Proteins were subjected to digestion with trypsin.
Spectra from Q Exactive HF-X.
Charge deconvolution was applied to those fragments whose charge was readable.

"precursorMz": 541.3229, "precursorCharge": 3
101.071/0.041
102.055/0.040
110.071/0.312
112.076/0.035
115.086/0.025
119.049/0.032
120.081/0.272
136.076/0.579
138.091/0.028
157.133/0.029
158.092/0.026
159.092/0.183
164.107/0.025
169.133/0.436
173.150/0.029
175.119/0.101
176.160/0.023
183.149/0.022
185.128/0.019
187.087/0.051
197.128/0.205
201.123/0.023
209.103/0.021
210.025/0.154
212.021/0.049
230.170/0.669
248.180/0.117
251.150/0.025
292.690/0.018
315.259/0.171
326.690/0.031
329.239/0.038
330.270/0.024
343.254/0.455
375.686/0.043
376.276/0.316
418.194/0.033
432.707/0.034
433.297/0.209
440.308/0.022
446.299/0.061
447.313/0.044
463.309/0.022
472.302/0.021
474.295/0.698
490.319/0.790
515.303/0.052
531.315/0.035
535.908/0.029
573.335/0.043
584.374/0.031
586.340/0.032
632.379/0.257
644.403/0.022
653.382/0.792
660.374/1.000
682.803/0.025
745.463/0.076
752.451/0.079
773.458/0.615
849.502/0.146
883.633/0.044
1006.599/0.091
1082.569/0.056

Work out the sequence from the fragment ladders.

The precursor m/z of 541.3229 at charge 3+ translates to a neutral mass of 1620.947 Da.

y series, C-terminal residue first, counted from water plus a proton (19.018):
y1 376.276: +357.258 = K(+229.16)
y2 433.297: +57.021 = G
y3 490.319: +57.022 = G
y4 653.382: +163.063 = Y
y5 752.451: +99.069 = V
y6 849.502: +97.051 = P
The last y ion falls 772.45 short of MH+, which corresponds to a gap, left open

Reading from the N-terminal end, the b series starts at a proton (1.007):
b1 343.254: +342.247 = L/I with the terminal +229.16
b2 474.295: +131.041 = M
b3 660.374: +186.079 = W
b4 773.458: +113.084 = L/I

Spectrum assigned to (tmt)-LMWIPVYGGK(tmt) (calc. 1620.947 Da). The steps do not tell L from I, so the letters chosen there are not shown by the ladders.

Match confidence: 0.99
Fragment matches:
660.374 → b3+
653.382 → y4+
490.319 → y3+
474.295 → b2+
230.170 → whole tag
773.458 → b4+
136.076 → immonium Y
343.254 → b1+
169.133 → int PV-CO
376.276 → y1+
632.379 → a3+
433.297 → y2+
197.128 → int PV
159.092 → immonium W
315.259 → a1+
849.502 → y6+
752.451 → y5+
745.463 → a4+
446.299 → a2+